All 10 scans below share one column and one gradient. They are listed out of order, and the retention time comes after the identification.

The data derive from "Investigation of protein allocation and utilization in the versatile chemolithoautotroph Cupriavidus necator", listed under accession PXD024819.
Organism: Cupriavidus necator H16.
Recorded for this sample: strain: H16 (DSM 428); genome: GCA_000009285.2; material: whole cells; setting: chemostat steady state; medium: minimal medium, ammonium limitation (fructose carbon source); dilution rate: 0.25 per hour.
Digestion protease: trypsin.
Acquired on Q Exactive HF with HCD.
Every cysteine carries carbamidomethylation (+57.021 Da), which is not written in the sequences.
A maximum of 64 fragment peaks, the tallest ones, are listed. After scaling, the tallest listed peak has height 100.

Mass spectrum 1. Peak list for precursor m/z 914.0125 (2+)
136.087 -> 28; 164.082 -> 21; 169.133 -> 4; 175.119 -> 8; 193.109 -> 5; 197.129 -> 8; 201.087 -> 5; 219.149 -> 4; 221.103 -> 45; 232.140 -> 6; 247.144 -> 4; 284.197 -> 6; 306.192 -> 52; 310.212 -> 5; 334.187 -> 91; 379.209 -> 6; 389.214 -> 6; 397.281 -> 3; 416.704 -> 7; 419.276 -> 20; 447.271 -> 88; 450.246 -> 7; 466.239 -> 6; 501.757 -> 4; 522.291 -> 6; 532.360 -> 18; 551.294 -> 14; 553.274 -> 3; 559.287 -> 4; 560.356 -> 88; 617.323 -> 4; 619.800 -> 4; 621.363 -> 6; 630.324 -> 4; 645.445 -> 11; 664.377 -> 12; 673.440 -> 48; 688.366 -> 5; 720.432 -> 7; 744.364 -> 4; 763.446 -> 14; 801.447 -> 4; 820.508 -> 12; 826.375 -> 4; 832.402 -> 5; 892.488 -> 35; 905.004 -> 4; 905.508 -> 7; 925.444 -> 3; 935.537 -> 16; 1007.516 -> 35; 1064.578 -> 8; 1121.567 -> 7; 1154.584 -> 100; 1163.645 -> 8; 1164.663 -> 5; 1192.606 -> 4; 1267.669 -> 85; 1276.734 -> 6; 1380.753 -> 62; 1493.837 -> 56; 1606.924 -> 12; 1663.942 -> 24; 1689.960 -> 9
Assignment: [Delta:H(2)C(2)]-HGILLIFDEVITAFGR, 0.90
Ions assigned:
175.119  y1
232.140  y2
379.209  y3
450.246  y4
551.294  y5
664.377  y6
763.446  y7
892.488  y8
1007.516  y9
1154.584  y10
1267.669  y11
1380.753  y12
1493.837  y13
1606.924  y14
1663.942  y15
164.082  b1
221.103  b2
334.187  b3
447.271  b4
560.356  b5
673.440  b6
820.508  b7
935.537  b8
1064.578  b9
1163.645  b10
1276.734  b11
136.087  a1
193.109  a2
306.192  a3
419.276  a4
532.360  a5
645.445  a6
905.004  p-H2O^2
284.197  int GIL
397.281  int GILL
905.508  p-H2O^2 isotope
RT (min): 90.4

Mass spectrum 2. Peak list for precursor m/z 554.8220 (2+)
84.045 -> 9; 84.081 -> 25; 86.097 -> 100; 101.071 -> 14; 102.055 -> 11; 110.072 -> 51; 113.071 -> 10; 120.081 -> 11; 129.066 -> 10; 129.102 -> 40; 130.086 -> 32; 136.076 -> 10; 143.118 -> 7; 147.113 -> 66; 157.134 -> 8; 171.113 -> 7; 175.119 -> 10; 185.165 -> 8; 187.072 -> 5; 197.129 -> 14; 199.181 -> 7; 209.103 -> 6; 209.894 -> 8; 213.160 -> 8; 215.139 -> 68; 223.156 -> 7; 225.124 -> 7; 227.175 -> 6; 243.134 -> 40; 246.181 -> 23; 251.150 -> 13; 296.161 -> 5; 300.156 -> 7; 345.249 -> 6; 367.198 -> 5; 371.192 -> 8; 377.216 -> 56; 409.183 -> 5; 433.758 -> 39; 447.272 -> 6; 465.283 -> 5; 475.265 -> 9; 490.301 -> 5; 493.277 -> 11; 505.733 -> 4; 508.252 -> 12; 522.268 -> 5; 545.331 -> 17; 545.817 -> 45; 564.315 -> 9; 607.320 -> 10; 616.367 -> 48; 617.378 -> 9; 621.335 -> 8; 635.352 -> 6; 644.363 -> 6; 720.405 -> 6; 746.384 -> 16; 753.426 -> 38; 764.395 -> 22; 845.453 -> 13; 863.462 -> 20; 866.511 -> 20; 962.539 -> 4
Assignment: EILHAAEVVK, 0.99
Ions assigned:
147.113  y1
246.181  y2
345.249  y3
545.331  y5
616.367  y6
753.426  y7
377.216  y7^2
866.511  y8
433.758  y8^2
490.301  y9^2
243.134  b2
493.277  b4
564.315  b5
635.352  b6
764.395  b7
863.462  b8
962.539  b9
129.102  y1-H2O
130.086  y1-NH3
225.124  b2-H2O
475.265  b4-H2O
746.384  b7-H2O
845.453  b8-H2O
102.055  a1
215.139  a2
465.283  a4
545.817  p-H2O^2
199.181  int IL-CO
209.103  int HA
223.156  int LH-CO
227.175  int IL
251.150  int LH
300.156  int AEV
371.192  int AAEV
409.183  int HAAE
84.045  immonium E-H2O
84.081  immonium K-NH3
86.097  immonium L/I
110.072  immonium H
RT (min): 38.2

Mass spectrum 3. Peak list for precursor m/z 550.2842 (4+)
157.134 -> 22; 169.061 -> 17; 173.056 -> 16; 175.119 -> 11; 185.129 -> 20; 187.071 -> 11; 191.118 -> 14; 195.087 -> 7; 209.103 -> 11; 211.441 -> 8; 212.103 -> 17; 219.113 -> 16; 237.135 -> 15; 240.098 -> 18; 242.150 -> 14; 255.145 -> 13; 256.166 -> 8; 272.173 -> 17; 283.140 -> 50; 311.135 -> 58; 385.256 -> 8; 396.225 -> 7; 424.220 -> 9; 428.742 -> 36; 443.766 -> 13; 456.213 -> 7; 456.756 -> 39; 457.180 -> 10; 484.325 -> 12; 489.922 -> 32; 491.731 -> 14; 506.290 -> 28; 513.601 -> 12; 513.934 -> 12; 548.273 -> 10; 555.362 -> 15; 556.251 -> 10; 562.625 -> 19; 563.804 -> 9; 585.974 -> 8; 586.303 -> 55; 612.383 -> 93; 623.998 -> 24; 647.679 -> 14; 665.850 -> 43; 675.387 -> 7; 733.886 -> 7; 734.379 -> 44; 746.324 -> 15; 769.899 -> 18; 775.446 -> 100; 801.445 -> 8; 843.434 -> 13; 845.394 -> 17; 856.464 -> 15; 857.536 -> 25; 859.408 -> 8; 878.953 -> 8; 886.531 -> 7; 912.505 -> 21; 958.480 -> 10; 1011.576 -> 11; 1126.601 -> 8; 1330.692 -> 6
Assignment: EGAALAFAHGFN[Deamidated]VHYGAVIPR, 0.99
Ions assigned:
175.119  y1
272.173  y2
385.256  y3
484.325  y4
555.362  y5
612.383  y6
775.446  y7
912.505  y8
456.756  y8^2
1011.576  y9
506.290  y9^2
1126.601  y10
563.804  y10^2
1330.692  y12
665.850  y12^2
734.379  y13^2
489.922  y13^3
769.899  y14^2
513.601  y14^3
843.434  y15^2
562.625  y15^3
878.953  y16^2
586.303  y16^3
623.998  y17^3
647.679  y18^3
187.071  b2
255.145  y2-NH3
169.061  b2-H2O
240.098  b3-H2O
311.135  b4-H2O
424.220  b5-H2O
157.134  int AL-CO
185.129  int AL
191.118  int AF-CO
195.087  int HG
209.103  int AH
219.113  int AF
237.135  int VH
256.166  int AAL
457.180  int HGFN[Deamidated]
513.934  y14^3 isotope
RT (min): 47.9

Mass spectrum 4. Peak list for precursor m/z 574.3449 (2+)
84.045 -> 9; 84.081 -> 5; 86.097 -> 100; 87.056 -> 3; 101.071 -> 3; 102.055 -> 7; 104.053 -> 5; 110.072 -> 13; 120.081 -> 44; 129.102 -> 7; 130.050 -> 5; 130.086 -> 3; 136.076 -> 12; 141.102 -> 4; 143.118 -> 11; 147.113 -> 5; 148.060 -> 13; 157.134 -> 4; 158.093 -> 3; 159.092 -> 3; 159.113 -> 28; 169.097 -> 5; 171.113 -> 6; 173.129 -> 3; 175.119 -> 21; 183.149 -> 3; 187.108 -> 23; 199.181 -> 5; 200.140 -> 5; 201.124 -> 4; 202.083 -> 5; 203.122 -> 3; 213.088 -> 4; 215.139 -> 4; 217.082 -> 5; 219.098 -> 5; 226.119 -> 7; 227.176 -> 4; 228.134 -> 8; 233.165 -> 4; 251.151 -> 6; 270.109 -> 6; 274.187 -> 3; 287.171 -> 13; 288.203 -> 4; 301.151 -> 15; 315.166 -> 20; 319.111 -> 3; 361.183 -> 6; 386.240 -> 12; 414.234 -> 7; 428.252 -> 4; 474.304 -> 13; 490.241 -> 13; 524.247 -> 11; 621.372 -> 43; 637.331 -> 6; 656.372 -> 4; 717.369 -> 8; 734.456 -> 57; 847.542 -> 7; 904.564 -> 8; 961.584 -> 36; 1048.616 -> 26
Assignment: VSGGIIFSVLR, 0.99
Ions assigned:
175.119  y1
288.203  y2
474.304  y4
621.372  y5
734.456  y6
847.542  y7
904.564  y8
961.584  y9
1048.616  y10
187.108  b2
301.151  b4
414.234  b5
158.093  y1-NH3
169.097  b2-H2O
226.119  b3-H2O
656.372  b7-H2O
159.113  a2
386.240  a5
143.118  int GI-CO
171.113  int GI
199.181  int II-CO
202.083  int SGG
227.176  int II
228.134  int GGI
315.166  int SGGI
86.097  immonium L/I
120.081  immonium F
RT (min): 55.7

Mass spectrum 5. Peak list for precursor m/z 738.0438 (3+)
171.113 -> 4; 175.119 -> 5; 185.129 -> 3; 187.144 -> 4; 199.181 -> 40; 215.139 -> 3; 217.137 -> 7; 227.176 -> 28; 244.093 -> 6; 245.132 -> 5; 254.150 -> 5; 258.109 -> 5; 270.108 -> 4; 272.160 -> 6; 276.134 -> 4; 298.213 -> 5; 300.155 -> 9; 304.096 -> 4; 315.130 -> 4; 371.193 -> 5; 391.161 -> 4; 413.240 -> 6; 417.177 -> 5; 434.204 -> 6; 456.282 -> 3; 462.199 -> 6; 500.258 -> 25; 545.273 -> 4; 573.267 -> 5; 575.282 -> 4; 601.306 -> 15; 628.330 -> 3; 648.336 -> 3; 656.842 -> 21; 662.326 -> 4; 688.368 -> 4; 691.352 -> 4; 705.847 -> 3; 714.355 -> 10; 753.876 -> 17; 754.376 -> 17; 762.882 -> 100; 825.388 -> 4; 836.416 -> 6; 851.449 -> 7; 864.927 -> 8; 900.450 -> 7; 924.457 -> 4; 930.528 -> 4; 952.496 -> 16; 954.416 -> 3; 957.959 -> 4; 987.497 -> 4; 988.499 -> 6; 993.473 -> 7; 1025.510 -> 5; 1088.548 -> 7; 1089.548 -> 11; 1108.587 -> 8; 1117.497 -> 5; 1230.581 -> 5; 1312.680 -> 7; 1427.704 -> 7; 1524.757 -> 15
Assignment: LLADAGFPN[Deamidated]GFGVTLHTPNNR, 0.99
Ions assigned:
175.119  y1
500.258  y4
601.306  y5
851.449  y7
952.496  y8
1108.587  y10
628.330  y11^2
1312.680  y12
656.842  y12^2
1427.704  y13
714.355  y13^2
1524.757  y14
762.882  y14^2
836.416  y15^2
864.927  y16^2
957.959  y18^2
993.473  y19^2
227.176  b2
298.213  b3
413.240  b4
688.368  b7
900.450  b9
705.847  y13-NH3^2
753.876  y14-H2O^2
199.181  a2
185.129  int LA
187.144  int TL-CO
215.139  int TL
244.093  int DAG
258.109  int ADA
270.108  int PN[Deamidated]G
276.134  int AGF
300.155  int LAD
315.130  int ADAG
371.193  int LADA
391.161  int DAGF
417.177  int GFPN[Deamidated]
573.267  int PN[Deamidated]GFGV
754.376  y14-H2O^2 isotope
RT (min): 50.4

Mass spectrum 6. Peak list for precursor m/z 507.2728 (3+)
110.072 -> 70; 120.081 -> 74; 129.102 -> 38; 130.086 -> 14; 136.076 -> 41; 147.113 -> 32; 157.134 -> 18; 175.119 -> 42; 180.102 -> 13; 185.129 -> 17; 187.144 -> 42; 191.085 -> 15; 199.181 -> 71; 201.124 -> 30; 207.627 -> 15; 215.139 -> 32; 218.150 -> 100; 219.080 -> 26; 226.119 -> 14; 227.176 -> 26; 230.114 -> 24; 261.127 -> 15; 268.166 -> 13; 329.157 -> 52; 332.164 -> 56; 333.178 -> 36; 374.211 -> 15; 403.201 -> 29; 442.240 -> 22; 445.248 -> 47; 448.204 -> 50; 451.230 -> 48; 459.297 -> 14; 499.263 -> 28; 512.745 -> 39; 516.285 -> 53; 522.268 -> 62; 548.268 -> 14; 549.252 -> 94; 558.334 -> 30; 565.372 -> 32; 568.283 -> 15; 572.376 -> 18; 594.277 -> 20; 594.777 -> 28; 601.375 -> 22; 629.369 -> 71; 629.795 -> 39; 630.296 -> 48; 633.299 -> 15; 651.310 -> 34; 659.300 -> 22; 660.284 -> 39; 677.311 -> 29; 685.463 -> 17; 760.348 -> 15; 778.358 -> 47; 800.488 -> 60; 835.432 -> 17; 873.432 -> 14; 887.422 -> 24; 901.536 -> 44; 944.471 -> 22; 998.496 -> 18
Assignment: ILM[Oxidation]ALALTQTN[Deamidated]DAK, 0.99
Ions assigned:
147.113  y1
218.150  y2
333.178  y3
448.204  y4
549.252  y5
677.311  y6
778.358  y7
227.176  b2
374.211  b3
445.248  b4
558.334  b5
629.369  b6
129.102  y1-H2O
130.086  y1-NH3
201.124  y2-NH3
659.300  y6-H2O
660.284  y6-NH3
760.348  y7-H2O
873.432  y8-H2O
944.471  y9-H2O
565.372  b6-CH4SO
199.181  a2
601.375  a6
332.164  int LM[Oxidation]A
403.201  int M[Oxidation]ALA
RT (min): 44.3

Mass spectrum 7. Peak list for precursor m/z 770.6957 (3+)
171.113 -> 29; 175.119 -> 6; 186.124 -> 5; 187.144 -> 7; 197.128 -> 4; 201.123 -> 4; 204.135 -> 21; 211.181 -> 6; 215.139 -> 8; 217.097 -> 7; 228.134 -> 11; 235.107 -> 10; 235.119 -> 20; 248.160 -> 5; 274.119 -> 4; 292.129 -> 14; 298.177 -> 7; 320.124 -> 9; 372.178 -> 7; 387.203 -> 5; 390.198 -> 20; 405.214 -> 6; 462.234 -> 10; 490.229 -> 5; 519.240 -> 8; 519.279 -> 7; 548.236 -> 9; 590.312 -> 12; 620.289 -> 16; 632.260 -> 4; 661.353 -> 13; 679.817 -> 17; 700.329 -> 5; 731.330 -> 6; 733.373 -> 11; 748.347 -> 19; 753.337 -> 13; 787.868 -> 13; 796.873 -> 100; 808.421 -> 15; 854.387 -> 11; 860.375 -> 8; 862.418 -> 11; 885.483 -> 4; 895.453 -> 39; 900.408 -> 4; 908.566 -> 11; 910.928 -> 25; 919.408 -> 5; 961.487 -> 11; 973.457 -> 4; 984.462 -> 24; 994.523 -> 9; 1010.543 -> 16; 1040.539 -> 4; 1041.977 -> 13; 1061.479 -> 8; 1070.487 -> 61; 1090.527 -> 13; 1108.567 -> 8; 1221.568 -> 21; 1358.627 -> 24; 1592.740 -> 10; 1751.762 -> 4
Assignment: GIGN[Deamidated]FLDPHHMEVELTEGEGK, 0.99
Ions assigned:
204.135  y2
390.198  y4
519.240  y5
620.289  y6
733.373  y7
862.418  y8
961.487  y9
1090.527  y10
1221.568  y11
1358.627  y12
679.817  y12^2
748.347  y13^2
1592.740  y14
796.873  y14^2
854.387  y15^2
910.928  y16^2
984.462  y17^2
1041.977  y18^2
1070.487  y19^2
171.113  b2
228.134  b3
490.229  b5
186.124  y2-H2O
787.868  y14-H2O^2
1061.479  y19-H2O^2
700.329  b7-H2O
462.234  a5
187.144  int LT-CO
197.128  int LT-H2O
215.139  int LT
235.119  int PH
320.124  int GN[Deamidated]F
372.178  int PHH
632.260  int PHHME
731.330  int PHHMEV
RT (min): 50.7

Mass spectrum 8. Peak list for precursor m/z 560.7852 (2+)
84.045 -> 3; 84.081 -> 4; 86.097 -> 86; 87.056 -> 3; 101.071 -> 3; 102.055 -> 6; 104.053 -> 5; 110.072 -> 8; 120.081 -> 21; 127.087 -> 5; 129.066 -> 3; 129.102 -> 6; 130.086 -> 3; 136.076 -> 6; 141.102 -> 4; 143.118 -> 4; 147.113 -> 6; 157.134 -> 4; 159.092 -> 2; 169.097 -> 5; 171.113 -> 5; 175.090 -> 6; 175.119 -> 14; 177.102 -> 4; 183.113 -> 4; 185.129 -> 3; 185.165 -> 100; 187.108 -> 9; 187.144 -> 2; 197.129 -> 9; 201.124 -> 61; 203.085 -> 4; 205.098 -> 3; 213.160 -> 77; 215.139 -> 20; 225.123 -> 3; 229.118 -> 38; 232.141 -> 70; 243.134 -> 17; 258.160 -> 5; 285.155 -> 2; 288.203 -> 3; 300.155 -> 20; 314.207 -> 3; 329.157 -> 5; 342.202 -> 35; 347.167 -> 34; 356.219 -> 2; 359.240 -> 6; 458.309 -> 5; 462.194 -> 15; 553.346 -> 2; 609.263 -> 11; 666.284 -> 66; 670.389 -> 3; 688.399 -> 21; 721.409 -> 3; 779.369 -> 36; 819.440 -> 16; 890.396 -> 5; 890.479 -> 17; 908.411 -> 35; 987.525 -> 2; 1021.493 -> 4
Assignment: VLEIGFDN[Deamidated]GR, 0.99
Ions assigned:
175.119  y1
232.141  y2
347.167  y3
462.194  y4
609.263  y5
666.284  y6
779.369  y7
908.411  y8
1021.493  y9
213.160  b2
342.202  b3
329.157  y3-H2O
890.396  y8-H2O
185.165  a2
314.207  a3
143.118  int IG-CO
171.113  int IG
177.102  int GF-CO
205.098  int GF
215.139  int LE-CO
225.123  int LE-H2O
243.134  int LE
300.155  int EIG
356.219  int LEI
84.045  immonium E-H2O
86.097  immonium L/I
102.055  immonium E
120.081  immonium F
RT (min): 43.5

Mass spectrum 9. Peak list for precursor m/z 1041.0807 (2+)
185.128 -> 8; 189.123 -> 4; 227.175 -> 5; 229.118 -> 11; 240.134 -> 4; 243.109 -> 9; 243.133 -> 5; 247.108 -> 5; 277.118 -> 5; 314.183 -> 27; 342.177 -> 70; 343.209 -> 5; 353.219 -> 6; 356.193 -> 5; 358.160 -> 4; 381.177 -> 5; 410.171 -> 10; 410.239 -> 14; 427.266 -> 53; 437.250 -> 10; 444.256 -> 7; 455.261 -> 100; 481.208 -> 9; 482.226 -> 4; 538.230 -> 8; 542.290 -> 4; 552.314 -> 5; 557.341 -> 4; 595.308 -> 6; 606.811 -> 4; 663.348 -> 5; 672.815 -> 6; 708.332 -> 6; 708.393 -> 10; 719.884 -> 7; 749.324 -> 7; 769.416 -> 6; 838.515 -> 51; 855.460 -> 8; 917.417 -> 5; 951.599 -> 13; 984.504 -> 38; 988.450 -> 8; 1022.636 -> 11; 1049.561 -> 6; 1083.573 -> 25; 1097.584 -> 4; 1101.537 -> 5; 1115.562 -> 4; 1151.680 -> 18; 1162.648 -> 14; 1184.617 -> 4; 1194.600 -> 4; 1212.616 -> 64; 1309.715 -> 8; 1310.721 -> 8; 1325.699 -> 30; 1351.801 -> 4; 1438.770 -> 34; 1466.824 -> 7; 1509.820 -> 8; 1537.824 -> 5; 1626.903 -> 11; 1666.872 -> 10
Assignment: GAGGVIPPN[Deamidated]ATLLFEVELLAV, 0.90
Ions assigned:
189.123  y2
1626.903  y15
243.109  b4
342.177  b5
455.261  b6
552.314  b7
1049.561  b12
1162.648  b13
1309.715  b14
1438.770  b15
1537.824  b16
1666.872  b17
437.250  b6-H2O
314.183  a5
427.266  a6
358.160  int EVE
381.177  int PPN[Deamidated]A
482.226  int PPN[Deamidated]AT
595.308  int PPN[Deamidated]ATL
1310.721  b14 isotope
RT (min): 98.4

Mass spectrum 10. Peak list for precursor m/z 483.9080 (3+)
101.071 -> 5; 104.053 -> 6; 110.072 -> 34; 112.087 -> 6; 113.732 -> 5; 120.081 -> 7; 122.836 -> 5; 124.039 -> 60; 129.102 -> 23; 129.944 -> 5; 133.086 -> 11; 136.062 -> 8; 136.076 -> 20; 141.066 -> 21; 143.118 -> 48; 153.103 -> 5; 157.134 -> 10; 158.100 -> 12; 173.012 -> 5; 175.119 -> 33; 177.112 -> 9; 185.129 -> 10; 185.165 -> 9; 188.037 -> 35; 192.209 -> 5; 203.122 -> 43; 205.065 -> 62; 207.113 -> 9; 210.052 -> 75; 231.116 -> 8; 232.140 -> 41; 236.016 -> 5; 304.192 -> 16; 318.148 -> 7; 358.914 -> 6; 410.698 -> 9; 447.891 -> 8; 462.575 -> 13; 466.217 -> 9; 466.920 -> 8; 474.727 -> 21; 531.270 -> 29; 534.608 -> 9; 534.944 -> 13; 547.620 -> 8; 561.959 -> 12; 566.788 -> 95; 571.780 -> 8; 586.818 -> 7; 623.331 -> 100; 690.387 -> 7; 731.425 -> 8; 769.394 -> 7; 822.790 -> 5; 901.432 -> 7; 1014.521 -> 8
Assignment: GM[Oxidation]IAIQTSERN[Deamidated]GR, 0.98
Ions assigned:
175.119  y1
232.140  y2
410.698  y7^2
474.727  y8^2
531.270  y9^2
566.788  y10^2
623.331  y11^2
205.065  b2
318.148  b3
466.217  y8-NH3^2
141.066  b2-CH4SO
462.575  p-CH4SO^3
101.071  immonium Q
104.053  immonium M
112.087  immonium R-NH3
RT (min): 21.9